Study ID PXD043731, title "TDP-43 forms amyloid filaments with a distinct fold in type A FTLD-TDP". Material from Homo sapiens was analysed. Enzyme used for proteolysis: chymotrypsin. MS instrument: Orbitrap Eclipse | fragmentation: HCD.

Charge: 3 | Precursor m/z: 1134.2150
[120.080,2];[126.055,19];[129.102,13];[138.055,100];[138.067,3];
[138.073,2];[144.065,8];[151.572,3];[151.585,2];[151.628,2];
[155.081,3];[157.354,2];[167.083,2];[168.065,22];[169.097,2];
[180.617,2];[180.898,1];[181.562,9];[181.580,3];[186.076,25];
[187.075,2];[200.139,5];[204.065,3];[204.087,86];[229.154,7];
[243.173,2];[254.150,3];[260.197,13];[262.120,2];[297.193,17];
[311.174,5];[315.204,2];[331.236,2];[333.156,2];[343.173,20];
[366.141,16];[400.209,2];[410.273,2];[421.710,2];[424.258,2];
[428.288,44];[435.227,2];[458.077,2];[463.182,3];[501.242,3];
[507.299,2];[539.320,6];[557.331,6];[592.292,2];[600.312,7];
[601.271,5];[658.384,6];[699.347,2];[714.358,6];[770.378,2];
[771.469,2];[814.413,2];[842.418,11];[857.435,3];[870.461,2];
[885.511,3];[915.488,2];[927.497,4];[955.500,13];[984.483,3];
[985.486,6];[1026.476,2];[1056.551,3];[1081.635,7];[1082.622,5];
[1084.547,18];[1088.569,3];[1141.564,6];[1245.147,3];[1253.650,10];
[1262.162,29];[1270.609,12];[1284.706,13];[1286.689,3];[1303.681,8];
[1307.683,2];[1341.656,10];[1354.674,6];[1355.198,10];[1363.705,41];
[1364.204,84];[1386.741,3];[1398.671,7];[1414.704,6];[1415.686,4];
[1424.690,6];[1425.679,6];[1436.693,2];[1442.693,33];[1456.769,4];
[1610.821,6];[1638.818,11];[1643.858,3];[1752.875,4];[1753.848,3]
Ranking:
#1 RADGTVNQIEGEATPVNLTEPAKL plus an N-glycan near 876 Da; its composition is open, taking the precursor as the M+1 isotope peak, probability 90%
Annotated peaks: {"HexNAc fragment": 138.055, "HexNAc fragment": 144.065, "HexNAc-2H2O": 168.065, "PA internal": 169.097, "HexNAc-H2O": 186.076, "AD internal": 187.075, "AK internal": 200.139, "HexNAc": 204.087, "y2-NH3": 243.173, "y2": 260.197, "PAK internal": 297.193, "PVN internal": 311.174, "y3": 331.236, "b3": 343.173, "HexHexNAc": 366.141, "b8(2+)": 421.710, "PVNL internal": 424.258, "y4": 428.288, "b5": 501.242, "y5-H2O": 539.320, "y5": 557.331, "b6": 600.312, "y6": 658.384, "b7": 714.358, "b15(2+)": 770.378, "y7": 771.469, "b8": 842.418, "y8": 885.511, "b9": 955.500, "a10": 1056.551, "y10": 1081.635, "b10": 1084.547, "b11": 1141.564, "Y0(2+)": 1262.162, "b12": 1270.609, "b13": 1341.656, "Y1(2+)": 1363.705, "Y1(2+)+i": 1364.204, "a14": 1414.704, "b14-H2O": 1424.690, "b14-NH3": 1425.679, "b14": 1442.693, "a16": 1610.821, "b16": 1638.818, "b17": 1752.875}